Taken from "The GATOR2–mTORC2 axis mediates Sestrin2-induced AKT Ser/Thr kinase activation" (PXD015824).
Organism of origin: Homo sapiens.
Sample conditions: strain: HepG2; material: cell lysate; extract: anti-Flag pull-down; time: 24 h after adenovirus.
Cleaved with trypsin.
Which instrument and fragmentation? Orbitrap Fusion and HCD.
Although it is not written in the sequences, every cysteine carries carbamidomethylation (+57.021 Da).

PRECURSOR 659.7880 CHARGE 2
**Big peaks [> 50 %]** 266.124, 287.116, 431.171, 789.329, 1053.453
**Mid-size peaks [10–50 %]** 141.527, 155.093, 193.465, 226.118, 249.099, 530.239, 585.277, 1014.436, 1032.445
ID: HQCSYLVGSHM (85%)
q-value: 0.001 | Measured neutral mass: 1317.561 Da | Specificity: one end was not made by the enzyme
Fragment assignments: 287.12 -> y2 | 431.17 -> y4 | 530.24 -> y5 | 1053.45 -> y9 | 266.12 -> b2 | 789.33 -> b6 | 1032.45 -> b9 | 249.10 -> b2-NH3 | 1014.44 -> b9-H2O